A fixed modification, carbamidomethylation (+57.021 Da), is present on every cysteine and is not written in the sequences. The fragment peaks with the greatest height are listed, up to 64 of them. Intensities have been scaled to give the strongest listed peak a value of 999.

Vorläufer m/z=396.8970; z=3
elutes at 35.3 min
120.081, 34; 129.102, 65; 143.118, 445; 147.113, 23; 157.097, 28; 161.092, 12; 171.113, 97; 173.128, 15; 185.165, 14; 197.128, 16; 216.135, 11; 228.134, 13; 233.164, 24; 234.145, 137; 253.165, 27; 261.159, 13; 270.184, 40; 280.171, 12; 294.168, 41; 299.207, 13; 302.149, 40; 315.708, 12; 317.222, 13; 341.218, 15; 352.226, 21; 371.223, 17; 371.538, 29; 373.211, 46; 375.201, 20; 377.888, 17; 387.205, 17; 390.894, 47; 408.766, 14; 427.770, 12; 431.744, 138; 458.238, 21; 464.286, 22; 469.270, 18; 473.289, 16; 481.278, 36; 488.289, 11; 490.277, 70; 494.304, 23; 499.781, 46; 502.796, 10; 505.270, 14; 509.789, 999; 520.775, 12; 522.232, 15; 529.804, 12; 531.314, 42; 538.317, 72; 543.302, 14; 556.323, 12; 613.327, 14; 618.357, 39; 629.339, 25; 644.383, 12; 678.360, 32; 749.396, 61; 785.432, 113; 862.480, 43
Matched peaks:
ion	m/z
y1 +K	147.113
y2 +S	234.145
y4 +RD	505.270
y5 +I	618.357
y6 +M	749.396
y6(2+)	375.201
y7 +L	862.480
y7(2+)	431.744
y8(2+) +V	481.278
y9(2+) +G	509.789
y10(3+) +I	377.888
b2 +GI	171.113
b3 +G	228.134
y1-H2O	129.102
y2-H2O	216.135
b9-H2O(2+)	469.270
a2	143.118
prec-H2O(3+)	390.894
internal GV	157.097
Possible sequences:
1. GIGVLMIRDSK [confident]
Mods: none
Monoisotopic mass: 1187.6696 Da
Precursor error: -0.4 ppm
Intensity explained: 67%
Bonds covered: 9 of 10
Order not fixed by the main ion series: R8-D9

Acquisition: Recorded for this sample: run type: standard. Spectra were acquired by HCD fragmentation. No biological sample was used; the peptides were synthesised.